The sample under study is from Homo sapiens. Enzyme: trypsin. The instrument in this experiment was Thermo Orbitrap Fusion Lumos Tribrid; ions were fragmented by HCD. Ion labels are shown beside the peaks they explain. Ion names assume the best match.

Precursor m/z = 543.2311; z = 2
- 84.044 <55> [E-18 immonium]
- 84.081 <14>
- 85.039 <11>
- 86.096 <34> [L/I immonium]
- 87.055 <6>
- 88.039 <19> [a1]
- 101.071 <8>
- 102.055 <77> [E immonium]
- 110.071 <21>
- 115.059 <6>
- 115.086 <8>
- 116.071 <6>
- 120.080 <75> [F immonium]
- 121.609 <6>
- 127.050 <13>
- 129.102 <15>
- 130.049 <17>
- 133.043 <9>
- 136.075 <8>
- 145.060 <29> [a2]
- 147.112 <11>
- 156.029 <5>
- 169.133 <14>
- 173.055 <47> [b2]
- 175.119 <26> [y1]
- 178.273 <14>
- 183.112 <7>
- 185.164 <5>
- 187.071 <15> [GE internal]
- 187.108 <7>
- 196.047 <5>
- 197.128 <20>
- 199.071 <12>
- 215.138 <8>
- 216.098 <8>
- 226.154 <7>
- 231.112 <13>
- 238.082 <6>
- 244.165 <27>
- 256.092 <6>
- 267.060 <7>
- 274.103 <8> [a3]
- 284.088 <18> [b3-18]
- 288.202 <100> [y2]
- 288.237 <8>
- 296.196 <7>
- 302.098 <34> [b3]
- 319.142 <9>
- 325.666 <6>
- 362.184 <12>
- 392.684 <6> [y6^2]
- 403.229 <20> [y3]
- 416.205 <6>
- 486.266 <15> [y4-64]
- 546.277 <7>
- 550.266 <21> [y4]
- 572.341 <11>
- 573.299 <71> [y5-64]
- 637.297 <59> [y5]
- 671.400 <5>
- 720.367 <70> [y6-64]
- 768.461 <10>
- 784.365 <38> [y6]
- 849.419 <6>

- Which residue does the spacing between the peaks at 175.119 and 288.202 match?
  Between the peaks lies a gap of 113.083, matching leucine or isoleucine (L/I), for which the residue mass is 113.084.

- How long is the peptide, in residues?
  The peptide has 9 residues.

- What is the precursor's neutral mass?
  The calculation (m/z − 1.00728) × 2 returns 1084.448 Da.

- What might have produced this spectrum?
  DGEFSM[+15.9949]DLR (prob. 99%)

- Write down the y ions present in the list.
  y1, y2, y3, y4, y5 and y6.

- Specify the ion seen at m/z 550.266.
  The peak at m/z 550.266 comes from y4, that is, the last 4 residues (MDLR), charge 1+.

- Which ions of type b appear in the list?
  b2 and b3.